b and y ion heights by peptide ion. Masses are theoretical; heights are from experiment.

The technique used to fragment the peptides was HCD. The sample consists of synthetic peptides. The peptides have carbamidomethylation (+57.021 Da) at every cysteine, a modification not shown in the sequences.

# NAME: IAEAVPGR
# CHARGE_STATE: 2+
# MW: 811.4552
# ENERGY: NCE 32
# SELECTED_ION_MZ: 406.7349
(175.119, 17) [y1] (185.128, 58) [b2] (214.634, 1) [y4 2+] (232.140, 4) [y2] (314.171, 11) [b3]
(329.193, 92) [y3] (385.208, 5) [b4] (428.262, 26) [y4] (499.299, 78) [y5] (628.341, 100) [y6]
(699.378, 82) [y7]

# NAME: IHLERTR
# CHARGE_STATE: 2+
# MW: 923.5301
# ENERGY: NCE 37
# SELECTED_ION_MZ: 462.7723
(175.119, 29) [y1] (251.150, 69) [b2] (276.167, 9) [y2] (337.701, 7) [y5 2+] (364.234, 10) [b3]
(406.230, 100) [y6 2+] (432.268, 8) [y3] (493.277, 3) [b4] (561.310, 10) [y4] (649.378, 4) [b5]
(674.394, 29) [y5] (750.426, 2) [b6] (811.453, 3) [y6]

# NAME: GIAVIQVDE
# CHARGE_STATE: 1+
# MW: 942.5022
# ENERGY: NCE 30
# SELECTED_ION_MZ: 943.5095
(148.060, 11) [y1] (171.113, 17) [b2] (242.150, 100) [b3] (263.087, 12) [y2] (341.218, 92) [b4]
(362.156, 4) [y3] (454.302, 20) [b5] (490.214, 10) [y4] (582.361, 11) [b6] (603.298, 5) [y5]
(681.429, 4) [b7]

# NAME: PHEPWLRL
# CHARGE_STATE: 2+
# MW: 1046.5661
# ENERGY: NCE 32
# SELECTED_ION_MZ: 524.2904
(132.102, 2) [y1] (235.119, 83) [b2] (288.203, 2) [y2] (364.162, 16) [b3] (401.287, 2) [y3]
(458.743, 2) [b7 2+] (475.764, 26) [y7 2+] (587.366, 2) [y4] (684.419, 100) [y5] (813.462, 46) [y6]
(950.521, 10) [y7]

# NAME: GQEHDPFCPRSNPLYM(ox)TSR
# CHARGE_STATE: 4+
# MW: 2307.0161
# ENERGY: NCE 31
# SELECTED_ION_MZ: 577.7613
(175.119, 2) [y1] (186.087, 1) [b2] (262.151, 2) [y2] (337.152, 3) [y5 2+] (363.199, 8) [y3]
(452.189, 2) [b4] (475.870, 2) [b12 3+] (486.187, 1) [b8 2+] (510.234, 11) [y4] (567.216, 8) [b5]
(656.280, 2) [b11 2+] (669.335, 3) [y11 2+] (673.297, 32) [y5] (713.302, 100) [b12 2+] (749.350, 2) [y12 2+]
(761.828, 3) [b13 2+] (811.337, 2) [b7] (818.370, 7) [b14 2+]

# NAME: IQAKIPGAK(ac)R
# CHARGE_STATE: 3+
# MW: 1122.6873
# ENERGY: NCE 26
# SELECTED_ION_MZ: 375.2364
(175.119, 2) [y1] (242.150, 8) [b2] (285.672, 25) [y5 2+] (313.187, 2) [b3] (342.214, 2) [y6 2+]
(345.224, 1) [y2] (406.261, 4) [y7 2+] (416.262, 3) [y3] (441.282, 6) [b4] (441.780, 7) [y8 2+]
(473.283, 14) [y4] (505.809, 10) [y9 2+] (554.366, 3) [b5] (570.336, 100) [y5] (683.420, 13) [y6]
(811.515, 4) [y7]

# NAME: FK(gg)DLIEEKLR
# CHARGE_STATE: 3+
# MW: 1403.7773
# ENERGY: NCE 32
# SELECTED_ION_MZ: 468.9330
(175.119, 18) [y1] (208.653, 2) [y3 2+] (253.124, 3) [b3 2+] (273.174, 9) [y4 2+] (288.203, 16) [y2]
(337.695, 5) [y5 2+] (390.214, 3) [b2] (394.237, 16) [y6 2+] (416.298, 22) [y3] (450.779, 11) [y7 2+]
(505.241, 7) [b3] (508.293, 59) [y8 2+] (545.341, 42) [y4] (618.325, 14) [b4] (629.362, 17) [y9 2+]
(674.383, 100) [y5] (731.409, 4) [b5] (787.467, 29) [y6] (860.451, 2) [b6] (900.551, 12) [y7]
(1015.578, 18) [y8]

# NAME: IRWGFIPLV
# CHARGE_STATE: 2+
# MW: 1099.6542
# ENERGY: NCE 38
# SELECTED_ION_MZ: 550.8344
(118.086, 10) [y1] (231.170, 18) [y2] (270.192, 8) [b2] (328.223, 27) [y3] (513.293, 4) [b4]
(660.362, 85) [b5] (773.446, 100) [b6] (983.583, 7) [b8]

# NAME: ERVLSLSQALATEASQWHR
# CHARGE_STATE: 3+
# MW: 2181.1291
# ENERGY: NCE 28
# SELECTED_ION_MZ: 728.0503
(175.119, 31) [y1] (312.178, 23) [y2] (357.178, 8) [y5 2+] (392.696, 8) [y6 2+] (457.259, 23) [b8 2+]
(492.777, 100) [b9 2+] (507.741, 31) [y8 2+] (543.260, 23) [y9 2+] (549.319, 23) [b10 2+] (584.838, 15) [b11 2+]
(585.336, 15) [b5] (599.802, 15) [y10 2+] (626.316, 23) [y4] (698.420, 23) [b6] (713.348, 54) [y5]
(784.385, 62) [y6] (913.427, 38) [y7] (984.547, 85) [b9] (1014.475, 85) [y8] (1085.512, 69) [y9]
(1097.631, 23) [b10] (1168.668, 15) [b11] (1198.596, 15) [y10]

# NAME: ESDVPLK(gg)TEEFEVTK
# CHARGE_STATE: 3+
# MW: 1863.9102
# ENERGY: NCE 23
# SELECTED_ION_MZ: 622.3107
(147.113, 1) [y1] (217.082, 1) [b2] (248.160, 2) [y2] (332.109, 3) [b3] (347.229, 1) [y3]
(431.177, 3) [b4] (476.271, 1) [y4] (491.740, 2) [y8 2+] (612.809, 6) [y9 2+] (623.340, 5) [y5]
(669.351, 2) [y10 2+] (717.877, 100) [y11 2+] (752.383, 12) [y6] (767.412, 3) [y12 2+] (824.925, 3) [y13 2+]
(868.441, 2) [y14 2+] (881.425, 7) [y7] (982.473, 9) [y8]